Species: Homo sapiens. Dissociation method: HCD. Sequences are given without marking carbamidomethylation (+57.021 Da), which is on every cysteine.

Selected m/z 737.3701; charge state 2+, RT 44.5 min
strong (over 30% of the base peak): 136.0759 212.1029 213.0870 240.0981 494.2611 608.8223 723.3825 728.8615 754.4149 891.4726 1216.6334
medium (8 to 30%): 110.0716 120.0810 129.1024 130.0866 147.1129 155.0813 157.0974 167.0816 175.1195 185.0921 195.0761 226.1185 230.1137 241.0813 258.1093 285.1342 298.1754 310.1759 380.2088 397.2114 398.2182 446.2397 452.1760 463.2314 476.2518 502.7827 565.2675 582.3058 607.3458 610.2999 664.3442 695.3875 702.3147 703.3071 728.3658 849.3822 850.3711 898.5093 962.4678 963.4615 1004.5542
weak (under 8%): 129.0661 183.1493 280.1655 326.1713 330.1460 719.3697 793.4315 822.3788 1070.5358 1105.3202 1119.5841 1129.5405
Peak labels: y1 = 147.1129; y2 = 310.1759; y3 = 397.2114; y4 = 494.2611; y5 = 607.3458; y6 = 754.4149; y7 = 891.4726; y7^2 = 446.2397; y8 = 1004.5542; y8^2 = 502.7827; y9 = 1119.5841; y10 = 1216.6334; y10^2 = 608.8223; b2 = 258.1093; y1-H2O = 129.1024; y1-NH3 = 130.0866; y4-H2O = 476.2518; y11-H2O^2 = 664.3442; b2-H2O = 240.0981; b2-NH3 = 241.0813; b4-H2O = 452.1760; b5-H2O = 565.2675; b6-H2O = 702.3147; b6-NH3 = 703.3071; b7-H2O = 849.3822; b7-NH3 = 850.3711; b8-H2O = 962.4678; b8-NH3 = 963.4615; a2 = 230.1137; parent-H2O^2 = 728.3658; parent-NH3^2 = 728.8615; int. PS-CO = 157.0974; int. PS-H2O = 167.0816; int. PS = 185.0921; int. PD = 213.0870; int. LPS-H2O = 280.1655; int. HF = 285.1342; int. LPS = 298.1754; int. PDI = 326.1713; int. IHF = 398.2182; int. PDIH = 463.2314; int. PDIHF = 610.2999; int. PDIHFL = 723.3825; imm H = 110.0716; imm F = 120.0810; imm Y = 136.0759
Ranking:
* QEPDIHFLPSYK (prob. 0.99)
Mods: none
Molecular formula: C69H100N16O20
Calculated mass: 1472.7300 Da
Precursor mass error: -2.9 ppm
Intensity explained: 86%
Bonds covered: 10 of 11
Protein match: Phosphatidylinositol polyphosphate 5-phosphatase type IV (INPP5E, Q9NRR6)
Protein positions: 524-535
Protein's organism: Homo sapiens